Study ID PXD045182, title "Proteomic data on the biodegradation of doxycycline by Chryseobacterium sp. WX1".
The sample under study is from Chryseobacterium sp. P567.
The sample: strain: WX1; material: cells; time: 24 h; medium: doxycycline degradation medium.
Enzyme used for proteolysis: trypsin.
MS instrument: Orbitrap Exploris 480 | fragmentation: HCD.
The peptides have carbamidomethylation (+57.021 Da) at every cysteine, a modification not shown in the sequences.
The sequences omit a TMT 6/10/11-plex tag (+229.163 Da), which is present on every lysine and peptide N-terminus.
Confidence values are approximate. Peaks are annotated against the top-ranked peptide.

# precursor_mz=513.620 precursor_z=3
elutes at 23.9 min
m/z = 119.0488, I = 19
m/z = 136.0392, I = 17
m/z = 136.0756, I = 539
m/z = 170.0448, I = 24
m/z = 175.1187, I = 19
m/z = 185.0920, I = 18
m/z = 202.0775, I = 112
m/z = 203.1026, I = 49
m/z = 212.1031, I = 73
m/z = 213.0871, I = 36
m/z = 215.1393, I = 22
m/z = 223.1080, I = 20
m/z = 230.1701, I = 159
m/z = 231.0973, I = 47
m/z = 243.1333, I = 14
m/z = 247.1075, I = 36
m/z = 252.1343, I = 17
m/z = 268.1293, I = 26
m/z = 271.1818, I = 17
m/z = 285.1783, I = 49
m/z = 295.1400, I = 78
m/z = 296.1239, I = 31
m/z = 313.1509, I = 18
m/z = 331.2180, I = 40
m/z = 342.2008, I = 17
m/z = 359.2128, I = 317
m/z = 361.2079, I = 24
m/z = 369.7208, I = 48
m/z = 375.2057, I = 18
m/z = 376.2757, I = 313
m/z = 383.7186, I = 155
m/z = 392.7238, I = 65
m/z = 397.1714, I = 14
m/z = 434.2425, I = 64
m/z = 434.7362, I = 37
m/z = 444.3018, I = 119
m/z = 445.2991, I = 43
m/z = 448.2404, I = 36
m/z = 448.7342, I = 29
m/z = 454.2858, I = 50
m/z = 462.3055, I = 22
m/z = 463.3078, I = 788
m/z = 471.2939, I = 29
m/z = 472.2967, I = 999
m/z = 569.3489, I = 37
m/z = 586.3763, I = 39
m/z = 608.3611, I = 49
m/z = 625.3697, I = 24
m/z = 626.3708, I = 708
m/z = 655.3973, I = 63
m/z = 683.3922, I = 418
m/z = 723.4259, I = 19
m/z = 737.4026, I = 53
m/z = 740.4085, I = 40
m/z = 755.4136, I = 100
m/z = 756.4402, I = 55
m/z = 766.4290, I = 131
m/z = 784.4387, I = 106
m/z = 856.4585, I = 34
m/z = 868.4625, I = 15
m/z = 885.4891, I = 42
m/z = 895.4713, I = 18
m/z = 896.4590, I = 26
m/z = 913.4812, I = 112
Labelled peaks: 136.0756 -> imm Y, 203.1026 -> internal-TE-CO, 212.1031 -> internal-PN, 213.0871 -> internal-TE-H2O, 230.1701 -> intact tag, 231.0973 -> internal-TE, 295.1400 -> internal-PNT-H2O, 313.1509 -> internal-PNT, 331.2180 -> a1, 359.2128 -> b1, 376.2757 -> y1, 444.3018 -> a2, 445.2991 -> y2-H2O, 454.2858 -> b2-H2O, 463.3078 -> y2, 472.2967 -> b2, 569.3489 -> b3, 608.3611 -> y3-H2O, 626.3708 -> y3, 655.3973 -> a4, 683.3922 -> b4, 737.4026 -> y4-H2O, 755.4136 -> y4, 756.4402 -> a5, 766.4290 -> b5-H2O, 784.4387 -> b5, 856.4585 -> y5, 885.4891 -> a6, 895.4713 -> b6-H2O, 896.4590 -> b6-NH3, 913.4812 -> b6
Ranked matches:
#1 ELPNTEYSK (99%)
Share of listed intensity explained: 83% | Cleavages seen: 8 of 8 | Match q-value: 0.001 | Neutral mass: 1537.838 Da